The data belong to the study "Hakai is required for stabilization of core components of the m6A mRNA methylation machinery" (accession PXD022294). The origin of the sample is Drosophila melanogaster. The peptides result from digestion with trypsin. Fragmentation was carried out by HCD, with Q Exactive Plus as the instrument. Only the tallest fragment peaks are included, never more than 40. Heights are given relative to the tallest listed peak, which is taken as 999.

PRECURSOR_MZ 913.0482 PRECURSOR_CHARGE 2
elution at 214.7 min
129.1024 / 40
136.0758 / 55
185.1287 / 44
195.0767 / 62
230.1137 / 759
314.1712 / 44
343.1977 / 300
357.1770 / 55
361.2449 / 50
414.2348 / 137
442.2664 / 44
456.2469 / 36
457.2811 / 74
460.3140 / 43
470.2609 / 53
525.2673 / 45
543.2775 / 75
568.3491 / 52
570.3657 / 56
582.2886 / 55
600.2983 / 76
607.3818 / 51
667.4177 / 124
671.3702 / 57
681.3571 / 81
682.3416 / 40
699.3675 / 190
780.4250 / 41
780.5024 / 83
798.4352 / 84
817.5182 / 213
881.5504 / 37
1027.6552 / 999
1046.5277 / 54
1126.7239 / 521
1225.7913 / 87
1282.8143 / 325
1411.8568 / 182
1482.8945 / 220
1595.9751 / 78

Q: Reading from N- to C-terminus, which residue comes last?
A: The residue is lysine (K).

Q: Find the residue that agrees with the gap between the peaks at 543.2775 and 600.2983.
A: gap=57.0208; residue=glycine (G); residue mass=57.0215

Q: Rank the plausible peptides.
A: TQIAEGVVPLPLFVITK
Reliability: 99%

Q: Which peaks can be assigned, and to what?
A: 129.1024: y1-H2O | 185.1287: int IA | 230.1137: b2 | 314.1712: int IAE | 343.1977: b3 | 357.1770: int AEGV | 361.2449: y3 | 414.2348: b4 | 457.2811: int PLFV | 460.3140: y4 | 525.2673: b5-H2O | 543.2775: b5 | 568.3491: int PLPLF | 570.3657: int PLFVI | 582.2886: b6-H2O | 600.2983: b6 | 607.3818: y5 | 667.4177: int PLPLFV | 671.3702: a7 | 681.3571: b7-H2O | 682.3416: b7-NH3 | 699.3675: b7 | 780.4250: b8-H2O | 798.4352: b8 | 817.5182: y7 | 1027.6552: y9 | 1126.7239: y10 | 1225.7913: y11 | 1282.8143: y12 | 1411.8568: y13 | 1482.8945: y14 | 1595.9751: y15